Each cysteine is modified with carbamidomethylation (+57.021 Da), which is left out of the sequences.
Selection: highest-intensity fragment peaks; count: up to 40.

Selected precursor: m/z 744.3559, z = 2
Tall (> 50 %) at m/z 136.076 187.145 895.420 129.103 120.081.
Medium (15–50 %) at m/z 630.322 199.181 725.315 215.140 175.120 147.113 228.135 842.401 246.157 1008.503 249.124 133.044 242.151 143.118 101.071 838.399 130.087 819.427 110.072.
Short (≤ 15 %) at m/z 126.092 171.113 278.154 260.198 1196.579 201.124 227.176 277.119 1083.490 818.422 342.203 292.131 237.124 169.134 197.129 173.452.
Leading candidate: GAYSTLGISSSADMK
Confidence: 99%
Mods: none; Error: -0.1 ppm; Neutral mass: 1486.697 Da; Order taken from the database: G1-Y3, S4-T5, S9-D13
Peak annotations: 136.08: immonium Y, 895.42: y9, 129.10: y1-H2O, 725.32: y7, 147.11: y1, 1008.50: y10, 101.07: a2, 838.40: y8, 130.09: y1-NH3, 278.15: y2, 1196.58: y12, 292.13: b3

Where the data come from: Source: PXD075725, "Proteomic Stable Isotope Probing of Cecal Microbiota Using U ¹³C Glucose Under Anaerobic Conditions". Sample details: organism: mouse cecal microbiota; treatment: 100% U-13C glucose labelling; medium: deoxygenated M9 medium with 0.3 g/L sodium thioglycolate; setting: anaerobic incubation. Protease used: trypsin. How were the spectra acquired? On Orbitrap Fusion Lumos, using HCD.